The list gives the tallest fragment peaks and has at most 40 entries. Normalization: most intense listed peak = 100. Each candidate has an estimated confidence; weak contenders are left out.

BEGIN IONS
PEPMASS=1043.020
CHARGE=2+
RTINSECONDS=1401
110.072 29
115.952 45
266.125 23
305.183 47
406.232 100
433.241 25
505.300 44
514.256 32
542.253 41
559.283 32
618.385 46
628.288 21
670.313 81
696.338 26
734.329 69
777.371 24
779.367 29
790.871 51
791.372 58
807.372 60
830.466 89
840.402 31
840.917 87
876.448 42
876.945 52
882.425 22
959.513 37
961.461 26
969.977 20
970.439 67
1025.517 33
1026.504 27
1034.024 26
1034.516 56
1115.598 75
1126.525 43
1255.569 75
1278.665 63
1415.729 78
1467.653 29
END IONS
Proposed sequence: FWAHQHYGVEPDIVTSAK
ID confidence: 99%
Molecular formula: C97H137N25O27
Calculated monoisotopic mass: 2084.0116 Da
Share of listed intensity explained: 80%
Protein match: Acetylornithine aminotransferase (argD, Q729K3)
Protein positions: 237-254
Precursor neutral mass: 2084.025 Da
Peak annotations:
m/z 110.072: H immonium
m/z 266.125: int. HQ
m/z 305.183: y3
m/z 406.232: y4
m/z 505.300: y5
m/z 514.256: a4
m/z 542.253: b4
m/z 618.385: y6
m/z 628.288: b10²⁺
m/z 670.313: b5
m/z 734.329: b12²⁺
m/z 790.871: b13²⁺
m/z 791.372: b13²⁺+i
m/z 807.372: b6
m/z 830.466: y8
m/z 840.402: b14²⁺
m/z 840.917: y15²⁺
m/z 876.448: y16²⁺
m/z 876.945: y16²⁺+i
m/z 882.425: b15-NH3²⁺
m/z 959.513: y9
m/z 970.439: b7
m/z 1115.598: y11
m/z 1126.525: b9
m/z 1255.569: b10
m/z 1278.665: y12
m/z 1415.729: y13
m/z 1467.653: b12

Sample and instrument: Organisms in this study: Nitratidesulfovibrio vulgaris str. Hildenborough and Methanococcus maripaludis S2. The study examines how membrane proteins change when the methanogenic archaeon Methanococcus maripaludis grows in syntrophic coculture with the bacterium Desulfovibrio vulgaris. Monocultures of each partner and cocultures were grown anaerobically in CCMA medium to stationary phase, in 5 biological replicates each, and analysed by label-free proteomics. Experimental condition: material: whole cells; medium: CCMA medium, anaerobic, 37 °C; time: stationary phase. Protease used: trypsin. Mass spectrometer: Orbitrap Exploris 480. Fragmentation method: HCD.